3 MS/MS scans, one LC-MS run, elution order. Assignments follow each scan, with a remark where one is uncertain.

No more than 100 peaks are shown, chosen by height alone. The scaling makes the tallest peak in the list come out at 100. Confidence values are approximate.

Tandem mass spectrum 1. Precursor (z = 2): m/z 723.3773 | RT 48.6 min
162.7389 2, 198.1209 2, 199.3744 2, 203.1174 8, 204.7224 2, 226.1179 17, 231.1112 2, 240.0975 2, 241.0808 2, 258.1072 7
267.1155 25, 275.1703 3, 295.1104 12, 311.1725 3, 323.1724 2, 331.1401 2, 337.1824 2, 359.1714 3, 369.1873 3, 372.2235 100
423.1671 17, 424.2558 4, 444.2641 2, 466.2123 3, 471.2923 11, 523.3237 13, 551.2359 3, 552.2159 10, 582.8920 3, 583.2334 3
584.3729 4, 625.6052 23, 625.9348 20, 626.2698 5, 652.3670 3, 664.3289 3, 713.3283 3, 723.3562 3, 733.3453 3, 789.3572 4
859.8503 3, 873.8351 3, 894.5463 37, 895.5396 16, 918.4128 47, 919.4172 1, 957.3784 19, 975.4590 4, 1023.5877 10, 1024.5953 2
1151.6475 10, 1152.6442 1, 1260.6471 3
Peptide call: M[Oxidation]FQQ[Deamidated]PNVLVPQK [almost certain]
Protein: PiggyBac transposable element-derived protein domain-containing protein (GSPATT00012475001, A0D1N4)
Protein positions: 999-1010
Species: Paramecium tetraurelia
Order not fixed by the main ion series: M1-F2, P5-V7, Q11-K12
Fragment annotation:
- 275.1703: y2
- 372.2235: y3
- 471.2923: y4
- 584.3729: y5
- 894.5463: y8
- 1023.5877: y9
- 1151.6475: y10
- 295.1104: b2
- 423.1671: b3
- 552.2159: b4
- 975.4590: b8
- 231.1112: b2-CH4SO
- 359.1714: b3-CH4SO
- 267.1155: a2
- 226.1179: internal PQ
- 258.1072: internal QQ[Deamidated]
- 311.1725: internal PNV
- 424.2558: internal PNVL
- 523.3237: internal PNVLV
- 1024.5953: y9 isotope
- 1152.6442: y10 isotope

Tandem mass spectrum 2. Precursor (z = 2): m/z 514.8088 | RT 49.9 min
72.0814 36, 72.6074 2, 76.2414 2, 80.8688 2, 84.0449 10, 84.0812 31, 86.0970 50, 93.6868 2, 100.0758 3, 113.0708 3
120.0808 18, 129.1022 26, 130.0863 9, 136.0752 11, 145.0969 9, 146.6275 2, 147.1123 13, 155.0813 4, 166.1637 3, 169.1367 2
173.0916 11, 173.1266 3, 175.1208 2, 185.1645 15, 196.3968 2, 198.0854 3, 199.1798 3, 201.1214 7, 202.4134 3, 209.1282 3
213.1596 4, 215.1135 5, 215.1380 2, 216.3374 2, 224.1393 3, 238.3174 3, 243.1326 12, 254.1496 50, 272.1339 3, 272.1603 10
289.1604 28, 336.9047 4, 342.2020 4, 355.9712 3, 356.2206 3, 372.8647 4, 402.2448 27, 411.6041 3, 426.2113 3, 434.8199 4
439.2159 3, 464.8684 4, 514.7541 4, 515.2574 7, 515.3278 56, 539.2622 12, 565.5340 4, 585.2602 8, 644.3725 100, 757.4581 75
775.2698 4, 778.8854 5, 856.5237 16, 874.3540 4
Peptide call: no peptide assigned

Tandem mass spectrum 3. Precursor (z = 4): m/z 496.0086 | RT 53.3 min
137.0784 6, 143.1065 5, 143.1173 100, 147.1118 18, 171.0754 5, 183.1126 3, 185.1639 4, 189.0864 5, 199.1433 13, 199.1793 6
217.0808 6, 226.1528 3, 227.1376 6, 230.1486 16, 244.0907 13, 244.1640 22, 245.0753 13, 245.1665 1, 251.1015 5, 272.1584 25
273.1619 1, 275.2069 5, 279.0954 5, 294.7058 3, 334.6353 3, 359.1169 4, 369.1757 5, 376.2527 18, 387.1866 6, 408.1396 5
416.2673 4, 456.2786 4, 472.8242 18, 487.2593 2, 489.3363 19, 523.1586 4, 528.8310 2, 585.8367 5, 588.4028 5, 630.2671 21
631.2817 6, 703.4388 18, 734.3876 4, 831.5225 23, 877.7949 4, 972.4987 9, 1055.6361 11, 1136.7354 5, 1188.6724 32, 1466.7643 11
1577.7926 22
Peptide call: [Carbamidomethyl]-LTDQDYDEIKDVLTKK [about even]; or LTD[Carbamidomethyl]QDYDEIKDVLTKK [less likely]
The site of the modification is ambiguous.
Fragment annotation, taking the likeliest candidate:
- 147.1118: y1
- 275.2069: y2
- 376.2527: y3
- 489.3363: y4
- 588.4028: y5
- 294.7058: y5^2
- 703.4388: y6
- 831.5225: y7
- 416.2673: y7^2
- 1188.6724: y10
- 1466.7643: y12
- 272.1584: b2
- 387.1866: b3
- 630.2671: b5
- 1055.6361: y9-H2O
- 585.8367: y10-H2O^2
- 1577.7926: y13-NH3
- 369.1757: b3-H2O
- 631.2817: b10-NH3^2
- 143.1173: a1
- 244.1640: a2
- 189.0864: internal TD-CO
- 217.0808: internal TD
- 230.1486: internal TK
- 244.0907: internal DQ
- 245.0753: internal DE
- 251.1015: internal DY-CO
- 279.0954: internal DY
- 359.1169: internal DQD
- 408.1396: internal YDE
- 456.2786: internal IKDV
- 245.1665: a2 isotope
- 273.1619: b2 isotope

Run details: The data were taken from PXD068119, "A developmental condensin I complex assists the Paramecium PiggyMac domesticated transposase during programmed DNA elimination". Species of origin: Paramecium tetraurelia. The study asks how the Paramecium PiggyMac (Pgm) domesticated transposase and its PgmL partners are targeted during programmed DNA elimination. Proximity labelling proteomes of Pgm and PgmL4a revealed condensin I subunits, and immunoprecipitations of a developmental condensin tested its physical links to the cleavage machinery. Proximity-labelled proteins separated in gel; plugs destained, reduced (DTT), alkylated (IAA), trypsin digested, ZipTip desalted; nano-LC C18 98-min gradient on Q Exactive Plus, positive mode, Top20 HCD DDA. Digestion was done with trypsin.